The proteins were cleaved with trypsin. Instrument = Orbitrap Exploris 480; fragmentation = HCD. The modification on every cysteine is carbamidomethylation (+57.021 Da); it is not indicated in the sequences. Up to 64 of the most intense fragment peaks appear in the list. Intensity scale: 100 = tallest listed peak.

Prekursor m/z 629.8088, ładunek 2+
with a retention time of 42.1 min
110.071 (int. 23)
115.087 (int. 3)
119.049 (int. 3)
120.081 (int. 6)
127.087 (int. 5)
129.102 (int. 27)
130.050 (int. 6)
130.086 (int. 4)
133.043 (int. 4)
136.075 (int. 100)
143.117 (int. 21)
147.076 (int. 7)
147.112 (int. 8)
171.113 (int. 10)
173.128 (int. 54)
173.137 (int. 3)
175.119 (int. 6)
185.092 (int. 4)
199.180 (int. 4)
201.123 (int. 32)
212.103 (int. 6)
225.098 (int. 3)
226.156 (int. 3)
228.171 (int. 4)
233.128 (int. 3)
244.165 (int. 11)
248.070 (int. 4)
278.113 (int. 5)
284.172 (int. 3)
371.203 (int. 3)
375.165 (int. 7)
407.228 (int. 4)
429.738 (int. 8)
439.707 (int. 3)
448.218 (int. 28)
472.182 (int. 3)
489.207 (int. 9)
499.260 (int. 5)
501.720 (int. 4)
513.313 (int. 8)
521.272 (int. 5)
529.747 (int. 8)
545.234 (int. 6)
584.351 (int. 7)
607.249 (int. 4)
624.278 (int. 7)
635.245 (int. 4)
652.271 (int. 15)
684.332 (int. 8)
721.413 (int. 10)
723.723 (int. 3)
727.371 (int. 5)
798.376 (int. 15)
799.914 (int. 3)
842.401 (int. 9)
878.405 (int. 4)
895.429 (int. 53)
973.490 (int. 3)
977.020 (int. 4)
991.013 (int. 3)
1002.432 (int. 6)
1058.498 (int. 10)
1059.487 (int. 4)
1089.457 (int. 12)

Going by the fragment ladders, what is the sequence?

The 2+ precursor at m/z 629.8088 corresponds to a neutral mass of 1257.603 Da.

Here is the y series, read from the C-terminus and starting from water plus a proton (19.018):
y1 147.112: +128.094 = K
y2 244.165: +97.053 = P
y3 407.228: +163.063 = Y
y4 521.272: +114.044 = N
y5 684.332: +163.060 = Y
y6 798.376: +114.044 = N
y7 895.429: +97.053 = P
y8 1058.498: +163.069 = Y
Gap from the last y ion to MH+: 200.11 = a gap that fits L/I + S, or T + V (order open)

Partial sequence: [200.11]YPNYNYPK.

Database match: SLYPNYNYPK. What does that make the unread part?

SL weighs 200.116, for the gap of 200.11.
The peptide's calculated mass is 1257.603 Da.

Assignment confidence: almost certain
Peaks accounted for: y1-18 129.102 | y1-17 130.086 | imm Y 136.075 | y1 147.112 | a2 173.128 | b2 201.123 | internal PN 212.103 | y2-18 226.156 | y2 244.165 | internal NY 278.113 | internal YPN 375.165 | y3 407.228 | y7-17^2+ 439.707 | y7^2+ 448.218 | internal PNYN 489.207 | y4 521.272 | y8^2+ 529.747 | internal PNYNY 652.271 | y5 684.332 | y6 798.376 | y7-17 878.405 | y7 895.429 | y8 1058.498